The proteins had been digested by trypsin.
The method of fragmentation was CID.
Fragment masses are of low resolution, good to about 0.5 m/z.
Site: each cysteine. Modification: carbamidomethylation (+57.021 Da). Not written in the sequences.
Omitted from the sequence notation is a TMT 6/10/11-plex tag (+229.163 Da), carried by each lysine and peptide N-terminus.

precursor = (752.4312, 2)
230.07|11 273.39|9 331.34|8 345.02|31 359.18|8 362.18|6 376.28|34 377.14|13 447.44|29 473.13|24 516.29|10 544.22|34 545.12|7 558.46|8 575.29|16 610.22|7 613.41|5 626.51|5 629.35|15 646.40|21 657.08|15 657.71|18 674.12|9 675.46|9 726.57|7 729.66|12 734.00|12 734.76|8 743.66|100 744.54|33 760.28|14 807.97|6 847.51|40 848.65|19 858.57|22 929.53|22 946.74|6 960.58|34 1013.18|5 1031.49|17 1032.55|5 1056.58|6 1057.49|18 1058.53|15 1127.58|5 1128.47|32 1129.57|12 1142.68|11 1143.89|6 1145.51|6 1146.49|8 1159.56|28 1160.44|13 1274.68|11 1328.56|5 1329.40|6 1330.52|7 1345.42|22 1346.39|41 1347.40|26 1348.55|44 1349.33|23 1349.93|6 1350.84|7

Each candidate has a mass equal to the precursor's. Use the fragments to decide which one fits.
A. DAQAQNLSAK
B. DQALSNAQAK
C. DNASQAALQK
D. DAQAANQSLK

DQALSNAQAK (B).

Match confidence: 0.99
Fragment ions: 376.28 is y1+; 447.44 is y2+; 575.29 is y3+; 646.40 is y4+; 760.28 is y5+; 847.51 is y6+; 960.58 is y7+; 1031.49 is y8+; 1159.56 is y9+; 345.02 is b1+; 473.13 is b2+; 544.22 is b3+; 858.57 is b6+; 929.53 is b7+; 1057.49 is b8+; 1128.47 is b9+; 359.18 is y1-NH3+; 558.46 is y3-NH3+; 1142.68 is y9-NH3+; 726.57 is b5-H2O+; 516.29 is a3+; 629.35 is a4+ or y4-NH3+; 743.66 is p-H2O++; 545.12 is b3+ iso1; 848.65 is y6+ iso1; 1032.55 is y8+ iso1; 1129.57 is b9+ iso1; 1160.44 is y9+ iso1